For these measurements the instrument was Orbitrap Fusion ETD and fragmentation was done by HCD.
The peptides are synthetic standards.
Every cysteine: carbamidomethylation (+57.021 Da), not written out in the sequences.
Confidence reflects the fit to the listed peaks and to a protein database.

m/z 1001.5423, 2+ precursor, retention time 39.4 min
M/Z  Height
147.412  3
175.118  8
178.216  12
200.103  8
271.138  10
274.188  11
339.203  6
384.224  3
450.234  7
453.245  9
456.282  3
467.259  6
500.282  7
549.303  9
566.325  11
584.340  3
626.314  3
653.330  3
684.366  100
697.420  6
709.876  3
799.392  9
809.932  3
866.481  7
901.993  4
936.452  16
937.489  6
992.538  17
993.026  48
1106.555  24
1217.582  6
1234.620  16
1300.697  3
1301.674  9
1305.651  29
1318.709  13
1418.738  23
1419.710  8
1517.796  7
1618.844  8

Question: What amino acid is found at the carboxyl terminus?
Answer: Arginine, written R.

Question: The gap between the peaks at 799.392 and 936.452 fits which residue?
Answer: Spacing 137.060 -> histidine (H), residue mass 137.059.

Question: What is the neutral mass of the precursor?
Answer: Take the m/z, subtract 1.00728, multiply what remains by 2, and you get 2001.070 Da.

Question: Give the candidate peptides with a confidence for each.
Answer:
1. QAALTVLAQGLHDPSPEVR, secure

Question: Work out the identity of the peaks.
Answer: 175.118 is y1; 200.103 is b2; 271.138 is b3; 274.188 is y2; 384.224 is b4; 467.259 is b5-H2O; 500.282 is y4; 566.325 is b6-H2O; 584.340 is b6; 653.330 is y12++; 684.366 is y6; 697.420 is b7; 709.876 is y13++; 799.392 is y7; 809.932 is y15++; 866.481 is y16++; 901.993 is y17++; 936.452 is y8; 992.538 is parent-H2O++; 993.026 is parent-NH3++; 1106.555 is y10; 1217.582 is y11-NH3; 1234.620 is y11; 1300.697 is b13-H2O; 1301.674 is b13-NH3; 1305.651 is y12; 1318.709 is b13; 1418.738 is y13; 1517.796 is y14; 1618.844 is y15